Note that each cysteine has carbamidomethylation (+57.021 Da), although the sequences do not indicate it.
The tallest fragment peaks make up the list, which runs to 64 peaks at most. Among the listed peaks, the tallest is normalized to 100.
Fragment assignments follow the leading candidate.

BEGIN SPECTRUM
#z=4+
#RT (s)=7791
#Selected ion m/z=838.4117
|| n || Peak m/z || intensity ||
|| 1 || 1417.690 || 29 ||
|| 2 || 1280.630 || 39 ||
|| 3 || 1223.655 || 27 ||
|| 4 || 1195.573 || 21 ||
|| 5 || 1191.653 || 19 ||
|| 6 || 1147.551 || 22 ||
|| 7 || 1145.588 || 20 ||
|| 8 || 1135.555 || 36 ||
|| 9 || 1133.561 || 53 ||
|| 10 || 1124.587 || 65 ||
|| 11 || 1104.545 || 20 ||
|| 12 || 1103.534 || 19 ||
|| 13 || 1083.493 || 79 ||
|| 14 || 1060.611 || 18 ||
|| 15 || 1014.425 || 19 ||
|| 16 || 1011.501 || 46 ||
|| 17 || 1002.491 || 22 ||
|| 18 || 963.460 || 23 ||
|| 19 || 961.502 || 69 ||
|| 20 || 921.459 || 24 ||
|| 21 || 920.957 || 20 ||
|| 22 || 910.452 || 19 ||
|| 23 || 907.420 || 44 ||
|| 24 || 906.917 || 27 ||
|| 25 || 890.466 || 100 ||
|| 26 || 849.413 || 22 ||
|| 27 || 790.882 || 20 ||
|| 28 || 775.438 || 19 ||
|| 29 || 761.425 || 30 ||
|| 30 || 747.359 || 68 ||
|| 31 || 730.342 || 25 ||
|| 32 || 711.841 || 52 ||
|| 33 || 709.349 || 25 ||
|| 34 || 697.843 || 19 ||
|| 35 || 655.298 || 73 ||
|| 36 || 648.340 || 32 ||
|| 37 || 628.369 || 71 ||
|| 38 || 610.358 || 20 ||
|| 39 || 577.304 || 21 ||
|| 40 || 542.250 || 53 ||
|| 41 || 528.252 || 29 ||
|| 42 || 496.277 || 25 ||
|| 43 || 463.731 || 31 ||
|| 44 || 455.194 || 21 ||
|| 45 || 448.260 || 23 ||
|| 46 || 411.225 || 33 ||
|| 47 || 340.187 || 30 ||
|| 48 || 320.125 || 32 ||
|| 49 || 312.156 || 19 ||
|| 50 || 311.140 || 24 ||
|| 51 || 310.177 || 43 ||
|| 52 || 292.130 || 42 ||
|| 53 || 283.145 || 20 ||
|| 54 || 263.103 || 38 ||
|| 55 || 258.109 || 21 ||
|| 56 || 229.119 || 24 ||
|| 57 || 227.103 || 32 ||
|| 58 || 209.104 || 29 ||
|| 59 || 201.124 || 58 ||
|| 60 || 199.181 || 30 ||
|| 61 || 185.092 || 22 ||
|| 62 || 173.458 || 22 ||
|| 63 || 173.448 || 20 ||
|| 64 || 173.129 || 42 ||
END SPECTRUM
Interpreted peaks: y(2) (310.177) | y(4) (496.277) | y(7) (849.413) | y(8) (963.460) | y(10) (1133.561) | y(11) (1280.630) | y(12) (1417.690) | y(12)^2+ (709.349) | y(13)^2+ (790.882) | y(15)^2+ (920.957) | y(16)^2+ (1002.491) | y(18)^2+ (1103.534) | y(20)^2+ (1195.573) | b(6) (628.369) | b(7) (775.438) | b(8) (890.466) | b(9) (961.502) | b(11) (1145.588) | b(4)-17 (411.225) | b(6)-18 (610.358) | b(14)-17^2+ (747.359) | y(15)^2+ iso1 (921.459)
Peptide: KADITVFDAPSMAYFLYHFGINHTDSVYK 99%
Modifications: none | Elemental formula: C157H224N36O44S | Theoretical neutral mass: 3349.6118 Da | Intensity explained: 37% | Bond coverage: 15 of 28 | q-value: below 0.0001 | Protein: Imidazolonepropionase (hutI, Q8RFG1) | Residues: 377-405 | Protein's organism: Fusobacterium nucleatum | Measured neutral mass: 3349.618 Da | Residues whose order the peaks leave open: K1-V6, P10-S11, M12-A13, F15-L16, G20-I21, H23-D25, S26-V27, Y28-K29

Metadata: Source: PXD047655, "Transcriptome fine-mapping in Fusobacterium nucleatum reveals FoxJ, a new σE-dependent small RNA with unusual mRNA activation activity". Derived from Fusobacterium nucleatum subsp. nucleatum ATCC 23726. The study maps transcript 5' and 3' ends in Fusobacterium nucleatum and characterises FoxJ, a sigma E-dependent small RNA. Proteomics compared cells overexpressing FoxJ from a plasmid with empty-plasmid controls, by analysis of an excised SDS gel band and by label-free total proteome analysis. Conditions of this sample: strain: ATCC 23726; material: cells; genome: NZ_CP028109.1. Protein digestion was performed with trypsin. Acquisition: HCD on Orbitrap Fusion.